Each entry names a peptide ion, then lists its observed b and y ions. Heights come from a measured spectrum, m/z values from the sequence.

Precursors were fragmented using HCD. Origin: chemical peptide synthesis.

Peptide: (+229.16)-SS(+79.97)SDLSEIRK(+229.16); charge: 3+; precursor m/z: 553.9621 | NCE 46
376.276	1000 "y1"
323.234	610 "y3 2+"
487.813	380 "y6 2+"
317.202	250 "b1"
686.260	170 "b4"
266.692	80 "y2 2+"
431.271	50 "y5 2+"
588.843	40 "y8 2+"
645.461	40 "y3"

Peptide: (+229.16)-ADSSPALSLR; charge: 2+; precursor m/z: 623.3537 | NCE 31
416.234	1000 "b2"
830.473	1000 "y8"
175.119	740 "y1"
758.388	540 "b6"
871.472	460 "b7"
590.298	420 "b4"
958.504	390 "b8"
945.500	320 "y9"
301.207	290 "b1"
656.409	250 "y6"
1071.588	220 "b9"
503.266	140 "b3"
743.441	130 "y7"
288.203	100 "y2"
375.235	60 "y3"
488.319	30 "y4"

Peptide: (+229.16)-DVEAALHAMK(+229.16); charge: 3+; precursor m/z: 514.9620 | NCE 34
358.210	1000 "y4 2+"
578.353	850 "y3"
507.316	670 "y2"
715.382	640 "b5"
828.466	500 "b6"
483.266	400 "b7 2+"
376.276	320 "y1"
644.345	210 "b4"
518.785	180 "b8 2+"
573.308	120 "b3"
414.752	60 "y5 2+"
345.197	50 "b1"
444.266	50 "b2"
485.789	40 "y7 2+"
450.270	20 "y6 2+"
584.305	10 "b9 2+"
599.844	10 "y9 2+"

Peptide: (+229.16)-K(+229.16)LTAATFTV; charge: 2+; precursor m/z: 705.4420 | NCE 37
522.845	1000 "b6 2+"
472.321	690 "b5 2+"
436.802	360 "b4 2+"
219.134	270 "y2"
596.379	230 "b7 2+"
646.903	110 "b8 2+"
943.634	70 "b5"
1044.682	70 "b6"
872.597	50 "b4"
801.560	30 "b3"
366.202	20 "y3"
700.512	20 "b2"
1191.750	20 "b7"

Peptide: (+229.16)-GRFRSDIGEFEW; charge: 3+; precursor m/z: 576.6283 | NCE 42
624.338	1000 "b9 2+"
474.764	963 "b6 2+"
205.097	476 "y1"
559.817	427 "b8 2+"
373.735	122 "b4 2+"
417.251	110 "b5 2+"
531.306	85 "b7 2+"
697.873	85 "b10 2+"
590.361	73 "b3"
762.394	73 "b11 2+"
334.140	49 "y2"
443.293	37 "b2"
1247.669	37 "b9"
222.150	24 "b2 2+"
287.192	24 "b1"

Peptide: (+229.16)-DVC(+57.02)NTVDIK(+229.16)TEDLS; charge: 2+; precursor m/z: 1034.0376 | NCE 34
924.974	1000 "b12 2+"
345.197	600 "b1"
1033.482	560 "b7"
752.416	240 "b9 2+"
444.266	220 "b2"
819.387	170 "b5"
718.339	150 "b4"
867.461	150 "b11 2+"
921.509	150 "y6"
604.296	140 "b3"
981.516	140 "b13 2+"
918.455	110 "b6"
1149.620	100 "y8"
1146.566	90 "b8"
802.940	70 "b10 2+"
1248.688	40 "y9"
1349.736	40 "y10"
1623.810	40 "y12"
1463.779	20 "y11"
1722.878	20 "y13"